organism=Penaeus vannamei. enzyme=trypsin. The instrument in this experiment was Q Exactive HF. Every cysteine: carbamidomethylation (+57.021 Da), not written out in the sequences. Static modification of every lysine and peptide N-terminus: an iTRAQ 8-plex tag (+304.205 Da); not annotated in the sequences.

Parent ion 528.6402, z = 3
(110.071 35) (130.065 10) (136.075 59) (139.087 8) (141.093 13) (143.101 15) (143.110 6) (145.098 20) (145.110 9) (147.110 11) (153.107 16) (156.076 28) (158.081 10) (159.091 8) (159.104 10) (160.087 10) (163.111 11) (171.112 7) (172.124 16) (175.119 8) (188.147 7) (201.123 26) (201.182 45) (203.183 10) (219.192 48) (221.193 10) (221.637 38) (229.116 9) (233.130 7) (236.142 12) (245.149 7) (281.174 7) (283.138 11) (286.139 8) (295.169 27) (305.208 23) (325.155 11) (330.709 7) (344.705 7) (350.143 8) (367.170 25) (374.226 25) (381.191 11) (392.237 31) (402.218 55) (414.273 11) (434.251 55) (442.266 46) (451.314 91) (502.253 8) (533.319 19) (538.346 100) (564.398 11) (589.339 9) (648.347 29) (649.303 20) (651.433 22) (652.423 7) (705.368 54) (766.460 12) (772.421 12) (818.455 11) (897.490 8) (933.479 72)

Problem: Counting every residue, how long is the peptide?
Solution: 9 residues in total.

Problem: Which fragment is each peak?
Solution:
451.314,y1 +K
538.346,y2 +S
651.433,y3 +I
766.460,y4 +D
434.251,b1 +E
533.319,b2 +V
648.347,b3 +D
705.368,b4 +G
818.455,b5 +L
933.479,b6 +D
286.139,internal DGL
305.208,cleaved tag

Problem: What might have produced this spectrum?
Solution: EVDGLDISK
Assignment confidence: 99%

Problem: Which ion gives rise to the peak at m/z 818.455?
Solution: You are looking at b5 at m/z 818.455, which corresponds to the first 5 residues (EVDGL), charge 1+.

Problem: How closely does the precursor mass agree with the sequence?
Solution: m/z calculated: 528.6415. Resulting error: -2.5 ppm.

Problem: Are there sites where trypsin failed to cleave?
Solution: No missed cleavages.

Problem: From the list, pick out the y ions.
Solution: y1, y2, y3 and y4.